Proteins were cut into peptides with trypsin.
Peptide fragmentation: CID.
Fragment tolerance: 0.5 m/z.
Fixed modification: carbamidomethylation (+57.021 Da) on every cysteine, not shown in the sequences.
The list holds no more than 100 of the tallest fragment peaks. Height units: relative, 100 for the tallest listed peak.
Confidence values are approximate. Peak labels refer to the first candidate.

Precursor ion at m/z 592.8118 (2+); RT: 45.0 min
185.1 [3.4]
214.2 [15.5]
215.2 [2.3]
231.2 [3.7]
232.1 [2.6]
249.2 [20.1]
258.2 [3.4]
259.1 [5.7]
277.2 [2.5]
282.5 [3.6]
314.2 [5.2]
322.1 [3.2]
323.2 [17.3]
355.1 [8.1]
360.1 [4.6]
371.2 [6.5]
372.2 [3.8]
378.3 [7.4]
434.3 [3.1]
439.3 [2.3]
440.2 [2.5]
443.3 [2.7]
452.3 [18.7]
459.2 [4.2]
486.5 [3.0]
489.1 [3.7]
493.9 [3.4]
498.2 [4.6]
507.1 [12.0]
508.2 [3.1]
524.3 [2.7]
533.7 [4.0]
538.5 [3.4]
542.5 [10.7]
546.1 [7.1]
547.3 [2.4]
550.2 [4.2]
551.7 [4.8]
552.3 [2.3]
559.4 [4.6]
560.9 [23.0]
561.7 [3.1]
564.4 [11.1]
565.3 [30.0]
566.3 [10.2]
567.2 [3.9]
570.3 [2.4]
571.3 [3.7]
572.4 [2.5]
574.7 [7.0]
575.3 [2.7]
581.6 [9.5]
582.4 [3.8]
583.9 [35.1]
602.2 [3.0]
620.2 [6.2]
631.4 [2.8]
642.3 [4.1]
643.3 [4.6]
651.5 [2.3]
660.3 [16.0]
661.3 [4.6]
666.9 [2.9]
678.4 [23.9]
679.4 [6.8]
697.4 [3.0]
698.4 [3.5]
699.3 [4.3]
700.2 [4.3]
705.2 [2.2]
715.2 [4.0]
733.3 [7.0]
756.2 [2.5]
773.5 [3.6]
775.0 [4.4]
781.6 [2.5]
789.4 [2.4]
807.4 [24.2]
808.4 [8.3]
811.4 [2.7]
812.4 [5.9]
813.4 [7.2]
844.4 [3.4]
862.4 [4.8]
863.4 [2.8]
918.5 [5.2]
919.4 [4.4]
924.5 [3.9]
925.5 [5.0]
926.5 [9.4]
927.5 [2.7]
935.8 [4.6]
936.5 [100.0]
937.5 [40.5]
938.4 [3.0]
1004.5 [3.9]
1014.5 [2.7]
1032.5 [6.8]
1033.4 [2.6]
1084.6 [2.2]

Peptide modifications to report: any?
Yes, modified as follows: oxidation on M2 and a heavy SILAC label on K10.

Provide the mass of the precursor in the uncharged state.
1183.609 Da, obtained as 2 × (m/z − 1.00728).

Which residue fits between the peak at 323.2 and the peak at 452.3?
Spacing 129.1 -> glutamate (E), residue mass 129.0.

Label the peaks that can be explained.
m/z 323.2: y3+
m/z 452.3: y4+
m/z 565.3: y5+
m/z 678.4: y6+
m/z 807.4: y7+
m/z 936.5: y8+
m/z 542.5: y9++
m/z 507.1: b4+
m/z 620.2: b5+
m/z 733.3: b6+
m/z 862.4: b7+
m/z 1032.5: b9+
m/z 660.3: y6-H2O+
m/z 918.5: y8-H2O+
m/z 360.1: b3-H2O+
m/z 489.1: b4-H2O+
m/z 602.2: b5-H2O+
m/z 844.4: b7-H2O+
m/z 1014.5: b9-H2O+
m/z 249.2: y2-NH3+ or b2+
m/z 583.9: precursor-H2O++
m/z 508.2: b4+ isotope
m/z 566.3: y5+ isotope
m/z 679.4: y6+ isotope
m/z 808.4: y7+ isotope
m/z 863.4: b7+ isotope
m/z 937.5: y8+ isotope
m/z 1033.4: b9+ isotope

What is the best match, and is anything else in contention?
{"TM(ox)EEILEGLK(+6)": "99%"}

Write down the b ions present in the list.
b4, b5, b6, b7 and b9.

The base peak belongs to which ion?
Peak at m/z 936.5, assigned y8+: the last 8 residues (EEILEGLK), charge 1+.

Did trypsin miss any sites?
Missed sites: 0.